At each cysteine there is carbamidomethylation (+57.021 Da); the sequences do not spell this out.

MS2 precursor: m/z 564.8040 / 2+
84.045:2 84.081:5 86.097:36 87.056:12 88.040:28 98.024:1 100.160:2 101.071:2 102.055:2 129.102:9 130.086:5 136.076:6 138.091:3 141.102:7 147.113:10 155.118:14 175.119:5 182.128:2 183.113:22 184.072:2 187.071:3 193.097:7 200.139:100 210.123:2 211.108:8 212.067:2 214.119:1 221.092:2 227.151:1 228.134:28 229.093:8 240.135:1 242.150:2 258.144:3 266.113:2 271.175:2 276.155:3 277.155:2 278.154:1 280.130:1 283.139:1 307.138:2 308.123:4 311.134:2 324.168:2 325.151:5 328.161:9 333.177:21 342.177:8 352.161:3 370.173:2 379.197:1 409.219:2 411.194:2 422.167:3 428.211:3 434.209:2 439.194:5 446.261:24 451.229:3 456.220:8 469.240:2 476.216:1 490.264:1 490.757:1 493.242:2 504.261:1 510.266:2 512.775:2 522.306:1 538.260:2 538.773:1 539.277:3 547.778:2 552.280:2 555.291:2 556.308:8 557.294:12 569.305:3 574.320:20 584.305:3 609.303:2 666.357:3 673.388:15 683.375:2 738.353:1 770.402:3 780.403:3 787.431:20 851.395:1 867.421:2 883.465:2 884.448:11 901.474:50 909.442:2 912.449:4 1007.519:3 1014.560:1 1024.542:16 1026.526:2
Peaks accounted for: 200.139 (a2) | 901.474 (y8) | 86.097 (Imm-L/I) | 228.134 (b2) | 446.261 (y4) | 333.177 (y3) | 787.431 (y7) | 574.320 (y5) | 673.388 (y6) | 557.294 (y5-NH3) | 87.056 (a1) | 884.448 (y8-NH3) | 147.113 (y1) | 129.102 (y1-H2O) | 328.161 (int. NNV) | 342.177 (b3) | 229.093 (int. NN) | 211.108 (b2-NH3) | 556.308 (y5-H2O) | 456.220 (b4) | 84.081 (Imm-K-NH3) | 325.151 (b3-NH3) | 439.194 (b4-NH3) | 130.086 (y1-NH3) | 187.071 (int. GE) | 770.402 (y7-NH3) | 276.155 (y2) | 258.144 (y2-H2O) | 428.211 (int. QLGE) | 555.291 (b5) | 538.260 (b5-NH3) | 84.045 (Imm-E-H2O) | 210.123 (b2-H2O) | 242.150 (int. QL) | 102.055 (Imm-E) | 324.168 (b3-H2O) | 883.465 (y8-H2O) | 101.071 (Imm-Q) | 214.119 (int. NV) | 1014.560 (y9)
What it could be:
  NLNNVQLGEK (0.99)
Formula: C47H81N15O17
Calculated mass: 1127.5935 Da
Error: -0.0 ppm
Share of listed intensity explained: 69%
From protein: Arabinogalactan endo-beta-1,4-galactanase (PBR_0326, D8DXX7)
Another precursor seems to contribute: GYENGSLAYR [z=2] - 175.119 (y1) | 221.092 (b2) | 409.219 (y3) | 522.306 (y4) | 666.357 (y6) | 780.403 (y7) | 909.442 (y8)

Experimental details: Species sampled: Segatella baroniae B14. The digesting enzyme was trypsin. The mass spectrometer used was Q Exactive HF, with HCD as the fragmentation method.